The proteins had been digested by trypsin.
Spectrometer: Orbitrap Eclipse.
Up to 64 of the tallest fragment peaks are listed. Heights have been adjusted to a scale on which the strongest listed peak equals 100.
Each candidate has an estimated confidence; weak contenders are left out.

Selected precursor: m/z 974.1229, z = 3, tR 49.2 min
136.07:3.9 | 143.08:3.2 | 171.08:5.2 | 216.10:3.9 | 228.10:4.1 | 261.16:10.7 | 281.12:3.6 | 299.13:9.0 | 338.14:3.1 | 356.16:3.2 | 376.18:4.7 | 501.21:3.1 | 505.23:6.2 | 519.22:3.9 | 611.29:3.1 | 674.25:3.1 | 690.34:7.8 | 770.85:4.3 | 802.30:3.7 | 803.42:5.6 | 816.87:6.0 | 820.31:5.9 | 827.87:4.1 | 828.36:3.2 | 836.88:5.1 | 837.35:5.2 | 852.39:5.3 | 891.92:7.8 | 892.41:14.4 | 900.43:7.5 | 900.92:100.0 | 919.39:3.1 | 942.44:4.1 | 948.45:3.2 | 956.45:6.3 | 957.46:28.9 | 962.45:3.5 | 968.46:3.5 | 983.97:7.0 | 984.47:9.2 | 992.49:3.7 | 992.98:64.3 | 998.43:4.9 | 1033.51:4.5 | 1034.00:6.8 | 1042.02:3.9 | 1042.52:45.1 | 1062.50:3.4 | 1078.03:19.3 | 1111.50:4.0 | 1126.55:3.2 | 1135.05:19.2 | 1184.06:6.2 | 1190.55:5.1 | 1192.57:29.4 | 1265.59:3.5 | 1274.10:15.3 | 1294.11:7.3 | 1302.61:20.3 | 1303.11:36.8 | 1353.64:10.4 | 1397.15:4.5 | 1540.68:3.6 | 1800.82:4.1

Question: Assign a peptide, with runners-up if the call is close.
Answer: {"GASTGYDNAVALPAGGRGDEEELGKEN(+0.98)NK": "90%", "GASTGYDNAVALPAGGRGDEEELGKENN(+0.98)K": "10%"}
Positional isomers that this scan does not fully resolve.

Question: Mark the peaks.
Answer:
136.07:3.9 [immonium Y] | 143.08:3.2 [?] | 171.08:5.2 [?] | 216.10:3.9 [b3] | 228.10:4.1 [?] | 261.16:10.7 [y2] | 281.12:3.6 [?] | 299.13:9.0 [b4-H2O] | 338.14:3.1 [?] | 356.16:3.2 [b5-H2O] | 376.18:4.7 [y3] | 501.21:3.1 [?] | 505.23:6.2 [y4] | 519.22:3.9 [b6-H2O] | 611.29:3.1 [?] | 674.25:3.1 [?] | 690.34:7.8 [y6] | 770.85:4.3 [?] | 802.30:3.7 [?] | 803.42:5.6 [y7] | 816.87:6.0 [y15++] | 820.31:5.9 [b9-NH3] | 827.87:4.1 [?] | 828.36:3.2 [?] | 836.88:5.1 [?] | 837.35:5.2 [?] | 852.39:5.3 [y16++] | 891.92:7.8 [y17-H2O++] | 892.41:14.4 [y17-NH3++] | 900.43:7.5 [?] | 900.92:100.0 [y17++] | 919.39:3.1 [?] | 942.44:4.1 [?] | 948.45:3.2 [y18-H2O++] | 956.45:6.3 [?] | 957.46:28.9 [y18++] | 962.45:3.5 [?] | 968.46:3.5 [?] | 983.97:7.0 [y19-H2O++] | 984.47:9.2 [y19-NH3++] | 992.49:3.7 [?] | 992.98:64.3 [y19++] | 998.43:4.9 [?] | 1033.51:4.5 [y20-H2O++] | 1034.00:6.8 [y20-NH3++] | 1042.02:3.9 [?] | 1042.52:45.1 [y20++] | 1062.50:3.4 [?] | 1078.03:19.3 [y21++] | 1111.50:4.0 [?] | 1126.55:3.2 [y22-NH3++] | 1135.05:19.2 [y22++] | 1184.06:6.2 [y23-NH3++] | 1190.55:5.1 [y10] | 1192.57:29.4 [y23++] | 1265.59:3.5 [y24-NH3++] | 1274.10:15.3 [y24++] | 1294.11:7.3 [y25-NH3++] | 1302.61:20.3 [y25++] | 1303.11:36.8 [y25++ isotope] | 1353.64:10.4 [?] | 1397.15:4.5 [?] | 1540.68:3.6 [?] | 1800.82:4.1 [y17]